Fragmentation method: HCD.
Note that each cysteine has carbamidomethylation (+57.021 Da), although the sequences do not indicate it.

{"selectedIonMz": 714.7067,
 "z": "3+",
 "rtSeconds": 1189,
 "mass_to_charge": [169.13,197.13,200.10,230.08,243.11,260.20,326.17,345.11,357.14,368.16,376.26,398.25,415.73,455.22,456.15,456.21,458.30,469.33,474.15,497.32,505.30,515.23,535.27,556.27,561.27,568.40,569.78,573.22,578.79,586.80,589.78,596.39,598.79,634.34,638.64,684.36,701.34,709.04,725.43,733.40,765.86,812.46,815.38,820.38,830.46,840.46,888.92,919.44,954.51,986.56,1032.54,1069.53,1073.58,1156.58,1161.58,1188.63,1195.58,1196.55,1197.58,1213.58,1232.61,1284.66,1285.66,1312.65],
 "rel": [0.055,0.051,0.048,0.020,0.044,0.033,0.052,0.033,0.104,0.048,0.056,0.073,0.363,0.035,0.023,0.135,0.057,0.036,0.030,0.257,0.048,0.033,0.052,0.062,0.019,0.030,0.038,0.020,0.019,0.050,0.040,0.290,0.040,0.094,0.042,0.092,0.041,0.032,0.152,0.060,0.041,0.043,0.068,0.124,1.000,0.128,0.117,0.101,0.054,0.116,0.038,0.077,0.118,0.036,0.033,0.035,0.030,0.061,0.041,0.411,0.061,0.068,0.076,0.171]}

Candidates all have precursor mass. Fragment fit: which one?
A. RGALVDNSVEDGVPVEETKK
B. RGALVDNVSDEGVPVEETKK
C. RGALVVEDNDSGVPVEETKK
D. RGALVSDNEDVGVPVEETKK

Answer C: RGALVVEDNDSGVPVEETKK. Matches among the b and y ions: 13 for A, 13 for B, 21 for C and 13 for D.

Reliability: very strong
Ion assignments:
y7	830.46
b12	1213.58
y7^2	415.73
b6	596.39
b5	497.32
b13	1312.65
b7	725.43
b8	840.46
y10	1073.58
y9	986.56
y5	634.34
internal-PVEETK	684.36
b10	1069.53
y12-H2O 13C	1285.66
b4	398.25
y12-H2O	1284.66
b12-NH3	1196.55
y6	733.40
y3	376.26
internal-VP-CO	169.13
b9	954.51
b10^2	535.27
internal-PVE	326.17
internal-VP	197.13
y4	505.30
y7-H2O	812.46
b12-NH3^2	598.79
b11-H2O^2	569.78
b11	1156.58
a5	469.33
y11	1188.63
internal-DND	345.11
prec-NH3^3	709.04
a6	568.40
b12-H2O	1195.58
internal-EDND	474.15
internal-DN	230.08
b11^2	578.79